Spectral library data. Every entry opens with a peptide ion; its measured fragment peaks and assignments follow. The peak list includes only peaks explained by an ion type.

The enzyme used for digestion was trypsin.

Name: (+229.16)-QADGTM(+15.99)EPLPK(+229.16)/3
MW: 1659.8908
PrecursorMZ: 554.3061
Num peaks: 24
183.150 17 internal PL-CO
211.145 4 internal PL
230.171 26 tag ion
237.168 12 y2++
249.091 3 internal TM(+15.99)
259.076 5 internal M(+15.99)E-H2O
277.085 4 internal M(+15.99)E
330.235 3 a1+
358.230 9 b1+
376.276 30 y1+
429.265 6 b2+
473.329 100 y2+
544.293 17 b3+
586.414 4 y3+
601.314 11 b4+
674.366 4 a5+
683.465 10 y4+
684.353 21 b5-H2O+
702.363 18 b5+
785.401 5 b6-CH4SO+
849.399 4 b6+
914.444 7 b7-CH4SO+
950.449 2 a7+
978.439 7 b7+
P(correct): 99%

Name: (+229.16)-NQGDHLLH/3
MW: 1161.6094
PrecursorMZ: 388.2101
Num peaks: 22
110.071 100 imm. H
156.076 43 y1+
230.170 25 tag ion
251.150 7 y2-H2O+
253.092 5 internal DH
260.154 5 y4++
269.160 6 y2+
310.114 4 internal GDH
316.217 3 a1+
344.212 19 b1+
366.176 5 internal DHL
382.185 2 b5-H2O++
382.245 2 y3+
382.679 3 b5-NH3++
391.192 7 b5++
401.693 2 y7-NH3++
472.270 5 b2+
529.292 4 b3+
627.293 6 b4-NH3+
644.318 20 b4+
764.346 2 b5-NH3+
781.379 2 b5+
P(correct): 99%

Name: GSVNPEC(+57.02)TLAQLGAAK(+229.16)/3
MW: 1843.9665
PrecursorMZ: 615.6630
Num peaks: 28
133.043 4 imm. C(cam)
171.113 7 internal LG
199.107 6 internal PE-CO
200.102 9 internal AQ
212.103 5 internal NP
214.118 10 internal VN
226.118 18 b3-H2O+
227.102 14 internal PE
230.170 58 tag ion
242.150 4 internal QL
244.129 7 b3+
262.085 4 internal C(+57.02)T
313.187 4 internal LAQ
357.159 3 internal C(+57.02)TL-H2O
358.171 4 b4+
375.170 3 internal C(+57.02)TL
376.275 60 y1+
387.133 14 internal PEC(+57.02)
447.312 67 y2+
488.181 5 internal PEC(+57.02)T
518.350 26 y3+
575.371 100 y4+
601.265 3 internal PEC(+57.02)TL
672.298 3 internal PEC(+57.02)TLA
688.454 21 y5+
799.485 4 y6-NH3+
816.516 3 y6+
845.344 4 b8+
P(correct): 99%

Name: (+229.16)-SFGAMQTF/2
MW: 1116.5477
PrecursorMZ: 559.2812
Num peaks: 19
120.081 33 imm. F
166.086 24 y1+
230.170 37 tag ion
249.122 8 y2-H2O+
260.106 4 internal MQ
267.133 11 y2+
289.206 5 a1+
317.201 12 b1+
377.180 3 y3-H2O+
436.274 5 a2+
464.268 6 b2+
493.298 2 a3+
521.291 42 b3+
564.333 39 a4+
592.327 100 b4+
695.372 7 a5+
723.367 18 b5+
823.429 3 a6+
851.426 4 b6+
P(correct): 99%

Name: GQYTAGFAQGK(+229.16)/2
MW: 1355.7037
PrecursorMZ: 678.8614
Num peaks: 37
120.081 23 imm. F
136.076 41 imm. Y
145.097 6 internal TA-CO
155.082 5 internal TA-H2O
158.093 6 a2+
169.061 35 b2-NH3+
173.092 8 internal TA
177.103 8 internal GF-CO
186.088 84 b2+
205.097 8 internal GF
212.103 13 internal TAG-H2O
219.113 4 internal FA
230.114 9 internal TAG
230.171 53 tag ion
237.124 9 internal YT-CO
247.108 27 internal YT-H2O
257.125 6 internal AQG
264.134 4 internal QY-CO
265.119 14 internal YT
276.135 10 internal AGF
292.129 3 internal QY
332.124 4 b3-NH3+
347.172 4 internal FAQ
349.151 10 b3+
376.276 31 y1+
432.188 6 b4-H2O+
433.298 100 y2+
543.346 6 y3-H2O+
544.330 21 y3-NH3+
561.357 55 y3+
615.367 4 y4-NH3+
632.394 75 y4+
779.463 25 y5+
819.459 5 y6-NH3+
836.484 54 y6+
907.521 22 y7+
1008.568 9 y8+
P(correct): 99%

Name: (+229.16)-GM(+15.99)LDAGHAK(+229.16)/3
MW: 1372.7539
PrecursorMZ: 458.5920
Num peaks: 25
110.071 100 imm. H
167.092 6 internal GH-CO
195.087 6 internal GH
209.103 4 internal HA
230.169 40 tag ion
266.124 7 internal AGH
287.191 5 b1+
292.688 26 y3++
321.199 5 y4++
356.717 8 y5++
370.227 4 b2-CH4SO+
376.274 52 y1+
429.301 4 y2-H2O+
434.226 7 b2+
437.258 5 prec-CH4SO+++
437.592 5 prec-CH4SO+++ iso1
447.311 86 y2+
483.313 5 b3-CH4SO+
584.367 5 y3+
598.338 42 b4-CH4SO+
641.388 5 y4+
662.336 8 b4+
669.374 12 b5-CH4SO+
726.395 25 b6-CH4SO+
790.394 5 b6+
P(correct): 99%